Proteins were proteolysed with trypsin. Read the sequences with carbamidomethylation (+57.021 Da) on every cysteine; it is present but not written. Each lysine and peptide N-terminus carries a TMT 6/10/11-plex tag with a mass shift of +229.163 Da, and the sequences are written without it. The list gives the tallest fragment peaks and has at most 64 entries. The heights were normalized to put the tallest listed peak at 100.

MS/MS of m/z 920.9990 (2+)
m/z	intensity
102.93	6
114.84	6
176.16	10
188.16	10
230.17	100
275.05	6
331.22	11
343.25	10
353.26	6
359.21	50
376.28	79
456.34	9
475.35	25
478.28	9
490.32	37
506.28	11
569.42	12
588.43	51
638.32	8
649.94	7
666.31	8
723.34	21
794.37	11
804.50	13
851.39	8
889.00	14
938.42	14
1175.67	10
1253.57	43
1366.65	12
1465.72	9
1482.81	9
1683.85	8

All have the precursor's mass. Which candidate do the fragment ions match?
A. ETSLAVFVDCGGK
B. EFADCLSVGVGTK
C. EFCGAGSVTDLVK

Choice C (EFCGAGSVTDLVK). The b and y ion matches total 5 for A, 5 for B and 15 for C.

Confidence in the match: 0.99
Annotation: tag ion = 230.17, a1 = 331.22, b1 = 359.21, y1 = 376.28, y2 = 475.35, a2 = 478.28, b2 = 506.28, y3 = 588.43, a3 = 638.32, b3 = 666.31, b4 = 723.34, b5 = 794.37, y5 = 804.50, b6 = 851.39, b7 = 938.42, y10 = 1175.67, b10 = 1253.57, b11 = 1366.65, b12 = 1465.72